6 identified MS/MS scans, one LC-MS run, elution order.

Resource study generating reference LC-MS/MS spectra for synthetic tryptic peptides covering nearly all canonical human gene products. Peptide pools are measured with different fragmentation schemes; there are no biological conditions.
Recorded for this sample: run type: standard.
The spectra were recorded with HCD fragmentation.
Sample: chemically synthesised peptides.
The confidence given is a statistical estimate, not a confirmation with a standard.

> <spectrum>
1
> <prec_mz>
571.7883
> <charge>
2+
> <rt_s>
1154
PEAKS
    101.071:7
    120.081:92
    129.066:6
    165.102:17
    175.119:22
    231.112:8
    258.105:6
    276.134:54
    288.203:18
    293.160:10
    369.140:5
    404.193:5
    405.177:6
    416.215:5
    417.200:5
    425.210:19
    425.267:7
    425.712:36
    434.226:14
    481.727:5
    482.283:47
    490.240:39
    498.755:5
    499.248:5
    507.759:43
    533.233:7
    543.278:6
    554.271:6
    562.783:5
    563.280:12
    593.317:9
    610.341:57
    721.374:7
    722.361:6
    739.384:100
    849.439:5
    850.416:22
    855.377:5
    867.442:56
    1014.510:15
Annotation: 101.071 (a2); 120.081 (Imm-F); 129.066 (b2); 175.119 (y1); 276.134 (b3); 288.203 (y2); 404.193 (b4); 405.177 (int FQE); 425.712 (y7-17^2+); 434.226 (y7^2+); 482.283 (y4); 498.755 (y8-18^2+); 499.248 (y8-17^2+); 507.759 (y8^2+); 533.233 (b5); 543.278 (y9^2+); 562.783 (prec-18^2+); 563.280 (prec-17^2+); 593.317 (y5-17); 610.341 (y5); 721.374 (y6-18); 722.361 (y6-17); 739.384 (y6); 849.439 (y7-18); 850.416 (y7-17); 855.377 (b8); 867.442 (y7); 1014.510 (y8)
Likeliest peptide: GAFQEQGHLR (confident, 99%)
Order not fixed by the main ion series: G7-H8

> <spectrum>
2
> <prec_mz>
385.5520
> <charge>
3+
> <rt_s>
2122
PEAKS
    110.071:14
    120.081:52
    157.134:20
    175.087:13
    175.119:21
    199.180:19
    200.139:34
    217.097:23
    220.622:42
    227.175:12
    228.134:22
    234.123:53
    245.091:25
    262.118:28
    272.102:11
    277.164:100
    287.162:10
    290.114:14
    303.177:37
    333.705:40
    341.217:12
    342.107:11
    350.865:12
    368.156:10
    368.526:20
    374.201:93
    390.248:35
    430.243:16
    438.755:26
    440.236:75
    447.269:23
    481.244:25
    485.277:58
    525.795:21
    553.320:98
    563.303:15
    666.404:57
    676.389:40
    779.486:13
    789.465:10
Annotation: 110.071 (Imm-H); 120.081 (Imm-F); 175.119 (y1); 199.180 (int LI-28); 200.139 (int NL-28); 220.622 (y3^2+); 227.175 (int LI); 228.134 (int NL); 234.123 (a2); 245.091 (b2-17); 262.118 (b2); 277.164 (y4^2+); 303.177 (y2); 333.705 (y5^2+); 341.217 (int NLI); 390.248 (y6^2+); 438.755 (y7-17^2+); 440.236 (y3); 447.269 (y7^2+); 553.320 (y4); 666.404 (y5); 779.486 (y6)
Likeliest peptide: NFNLILHQR (confident, 99%)
Order not fixed by the main ion series: N1-F2

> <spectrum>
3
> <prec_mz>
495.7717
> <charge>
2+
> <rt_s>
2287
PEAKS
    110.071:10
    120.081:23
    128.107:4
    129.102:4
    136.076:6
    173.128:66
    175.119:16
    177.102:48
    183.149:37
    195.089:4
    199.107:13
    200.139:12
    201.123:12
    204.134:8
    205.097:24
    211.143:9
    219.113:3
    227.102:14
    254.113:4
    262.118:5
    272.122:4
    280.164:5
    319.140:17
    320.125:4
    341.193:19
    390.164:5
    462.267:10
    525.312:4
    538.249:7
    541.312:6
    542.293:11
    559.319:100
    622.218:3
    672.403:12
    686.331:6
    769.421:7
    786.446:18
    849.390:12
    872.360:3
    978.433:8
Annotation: 120.081 (Imm-F); 173.128 (int SI-28); 175.119 (y1); 177.102 (a2); 183.149 (int LP-28); 201.123 (int SI); 205.097 (b2); 211.143 (int LP); 254.113 (int PSS-18); 262.118 (int FN); 272.122 (int PSS); 280.164 (y5^2+); 319.140 (b3); 462.267 (y4); 541.312 (y5-18); 542.293 (y5-17); 559.319 (y5); 672.403 (y6); 769.421 (y7-17); 786.446 (y7)
Likeliest peptide: GFNLPSSIR (confident, 99%)
Order not fixed by the main ion series: G1-F2, S6-I8

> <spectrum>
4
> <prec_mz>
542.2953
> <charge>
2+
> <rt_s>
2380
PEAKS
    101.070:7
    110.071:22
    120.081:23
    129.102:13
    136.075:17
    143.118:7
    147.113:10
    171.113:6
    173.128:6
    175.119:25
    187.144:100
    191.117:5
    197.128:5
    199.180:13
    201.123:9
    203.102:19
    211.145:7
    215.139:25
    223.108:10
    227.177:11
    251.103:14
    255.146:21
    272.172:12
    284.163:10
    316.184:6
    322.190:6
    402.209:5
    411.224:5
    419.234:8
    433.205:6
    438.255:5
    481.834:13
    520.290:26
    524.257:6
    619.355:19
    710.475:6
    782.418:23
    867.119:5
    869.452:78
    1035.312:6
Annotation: 120.081 (Imm-F); 136.075 (Imm-Y); 173.128 (int LS-28); 175.119 (y1); 187.144 (a2); 197.128 (b2-18); 201.123 (int LS); 215.139 (b2); 223.108 (int SY-28); 251.103 (int SY); 255.146 (y2-17); 272.172 (y2); 284.163 (b3-18); 402.209 (y3-17); 520.290 (y4); 619.355 (y5); 782.418 (y6); 869.452 (y7)
Likeliest peptide: TLSYVTFPR (confident, 99%)
Order not fixed by the main ion series: T1-L2, T6-F7

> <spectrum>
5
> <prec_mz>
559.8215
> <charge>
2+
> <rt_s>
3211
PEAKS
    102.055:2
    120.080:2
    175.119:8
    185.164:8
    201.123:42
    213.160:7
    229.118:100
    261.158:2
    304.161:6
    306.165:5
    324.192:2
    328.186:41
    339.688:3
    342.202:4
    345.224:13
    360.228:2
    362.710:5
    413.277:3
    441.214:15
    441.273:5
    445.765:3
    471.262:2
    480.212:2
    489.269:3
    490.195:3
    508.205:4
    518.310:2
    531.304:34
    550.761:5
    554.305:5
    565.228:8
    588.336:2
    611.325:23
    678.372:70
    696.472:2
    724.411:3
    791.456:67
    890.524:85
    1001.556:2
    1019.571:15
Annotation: 102.055 (Imm-E); 120.080 (Imm-F); 175.119 (y1); 185.164 (int VL-28); 201.123 (a2); 213.160 (int VL); 229.118 (b2); 261.158 (int LF); 324.192 (int EVL-18); 328.186 (b3); 339.688 (y5^2+); 342.202 (int EVL); 345.224 (y3); 360.228 (int VLF); 413.277 (a4); 441.273 (b4); 445.765 (y7^2+); 489.269 (int EVLF); 531.304 (y4); 588.336 (b5); 678.372 (y5); 791.456 (y6); 890.524 (y7); 1001.556 (y8-18); 1019.571 (y8)
Likeliest peptide: VEVLFWGLR (confident, 99%)
Order not fixed by the main ion series: G7-L8

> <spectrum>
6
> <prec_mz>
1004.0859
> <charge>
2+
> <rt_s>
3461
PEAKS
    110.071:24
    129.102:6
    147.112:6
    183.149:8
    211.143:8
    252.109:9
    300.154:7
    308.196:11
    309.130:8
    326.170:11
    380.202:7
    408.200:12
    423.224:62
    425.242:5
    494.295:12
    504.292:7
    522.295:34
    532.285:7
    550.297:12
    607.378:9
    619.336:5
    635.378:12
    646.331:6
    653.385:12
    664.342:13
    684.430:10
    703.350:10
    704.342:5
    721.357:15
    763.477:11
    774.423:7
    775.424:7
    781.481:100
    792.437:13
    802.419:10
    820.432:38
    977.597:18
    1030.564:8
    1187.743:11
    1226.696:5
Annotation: 110.071 (Imm-H); 129.102 (y1-18); 147.112 (y1); 183.149 (int PI-28); 211.143 (int PI); 252.109 (int HN); 300.154 (b3); 308.196 (int PIP); 309.130 (int HNG); 326.170 (int PLD); 408.200 (int HNGV); 423.224 (int PPLD); 425.242 (int PLDV); 522.295 (int PPLDV); 532.285 (b5-18); 550.297 (b5); 635.378 (int PPLDVL); 646.331 (b6-18); 664.342 (b6); 684.430 (y6); 703.350 (b7-18); 704.342 (b7-17); 721.357 (b7); 763.477 (y7-18); 781.481 (y7); 792.437 (a8); 802.419 (b8-18); 820.432 (b8); 977.597 (y9); 1030.564 (b10); 1187.743 (y11); 1226.696 (b12)
Likeliest peptide: EGLLHNGVPIPVPPLDVLK (confident, 99%)
Order not fixed by the main ion series: E1-L3, L4-H5, P9-I10, P11-V12, P14-L18